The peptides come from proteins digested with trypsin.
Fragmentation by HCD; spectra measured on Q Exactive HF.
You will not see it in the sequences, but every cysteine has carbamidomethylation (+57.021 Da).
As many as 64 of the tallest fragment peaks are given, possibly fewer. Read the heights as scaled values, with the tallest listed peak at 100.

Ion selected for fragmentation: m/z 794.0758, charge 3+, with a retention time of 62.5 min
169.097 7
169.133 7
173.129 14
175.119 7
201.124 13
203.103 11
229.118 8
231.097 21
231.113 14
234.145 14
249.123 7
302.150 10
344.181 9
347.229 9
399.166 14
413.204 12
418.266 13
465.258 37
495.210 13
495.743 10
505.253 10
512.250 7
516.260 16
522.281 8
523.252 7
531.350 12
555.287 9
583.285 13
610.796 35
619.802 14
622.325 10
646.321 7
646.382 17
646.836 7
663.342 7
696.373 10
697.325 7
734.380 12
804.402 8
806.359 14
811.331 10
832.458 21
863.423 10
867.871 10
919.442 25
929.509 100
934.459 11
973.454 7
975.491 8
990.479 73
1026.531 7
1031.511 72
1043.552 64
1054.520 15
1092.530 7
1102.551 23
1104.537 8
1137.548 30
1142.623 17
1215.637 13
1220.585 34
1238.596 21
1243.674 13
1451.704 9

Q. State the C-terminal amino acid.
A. K (lysine).

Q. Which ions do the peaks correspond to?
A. y4-NH3 2+ = 201.12, int(DL) = 229.12, int(FT-H2O) = 231.11, y2 = 234.15, int(FT) = 249.12, y3 = 347.23, int(PWD) = 399.17, y4 = 418.27, y8 2+ = 465.26, b4 = 495.21, b9 2+ = 495.74, int(PWDL) = 512.25, y9 2+ = 522.28, y5 = 531.35, int(PWDLA) = 583.29, b11-H2O 2+ = 610.80, b11 2+ = 619.80, y6 = 646.38, int(PWDLAL) = 696.37, b7 = 806.36, y7 = 832.46, b8 = 919.44, y8 = 929.51, b9-NH3 = 973.45, b9 = 990.48, y9-NH3 = 1026.53, y9 = 1043.55, b10 = 1137.55, y10 = 1142.62, b11-H2O = 1220.59, b11 = 1238.60, y11 = 1243.67, b13 = 1451.70

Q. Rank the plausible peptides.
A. WGNHPVDLAFTVNPWDLALSK (firm, 99%)

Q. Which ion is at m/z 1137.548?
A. The peak at m/z 1137.548 belongs to b10, i.e. the first 10 residues (WGNHPVDLAF), charge 1+.